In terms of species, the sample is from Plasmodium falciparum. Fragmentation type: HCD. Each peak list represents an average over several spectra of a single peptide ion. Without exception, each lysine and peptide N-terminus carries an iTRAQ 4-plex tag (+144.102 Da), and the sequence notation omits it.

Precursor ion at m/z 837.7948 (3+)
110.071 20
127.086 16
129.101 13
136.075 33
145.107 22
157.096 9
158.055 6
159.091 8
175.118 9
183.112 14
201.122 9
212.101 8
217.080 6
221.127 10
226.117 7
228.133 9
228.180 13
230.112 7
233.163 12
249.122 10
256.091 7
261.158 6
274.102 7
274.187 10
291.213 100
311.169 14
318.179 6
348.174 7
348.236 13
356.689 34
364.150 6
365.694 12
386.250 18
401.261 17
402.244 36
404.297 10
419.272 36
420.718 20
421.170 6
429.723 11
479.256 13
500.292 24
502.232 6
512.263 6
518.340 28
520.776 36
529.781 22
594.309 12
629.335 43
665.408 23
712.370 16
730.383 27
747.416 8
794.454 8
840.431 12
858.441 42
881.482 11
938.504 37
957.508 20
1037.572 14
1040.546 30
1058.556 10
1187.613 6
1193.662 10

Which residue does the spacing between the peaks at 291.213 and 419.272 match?
The gap is 128.059, which matches glutamine (Q), residue mass 128.059.

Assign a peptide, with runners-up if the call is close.
AVANETQVTFIGVVGSEFVQK (confidence 99%)

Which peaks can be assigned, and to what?
291.213: y1
419.272: y2
518.340: y3
665.408: y4
794.454: y5
881.482: y6
938.504: y7
1037.572: y8
1193.662: y10
386.250: b3
500.292: b4
629.335: b5
730.383: b6
858.441: b7
957.508: b8
1058.556: b9
274.187: y1-NH3
401.261: y2-H2O
402.244: y2-NH3
712.370: b6-H2O
840.431: b7-H2O
1040.546: b9-H2O
1187.613: b10-H2O
129.101: internal GV-CO
157.096: internal GV
183.112: internal VT-H2O
201.122: internal VT
212.101: internal TQ-H2O
217.080: internal SE
221.127: internal TF-CO
228.133: internal QV
230.112: internal TQ
233.163: internal FI-CO
249.122: internal TF
256.091: internal GSE-H2O
261.158: internal FI
274.102: internal GSE
318.179: internal FIG
364.150: internal SEF
421.170: internal GSEF
145.107: intact tag

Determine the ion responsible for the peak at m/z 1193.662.
It is y10 at m/z 1193.662: the last 10 residues (GVVGSEFVQK), charge 1+.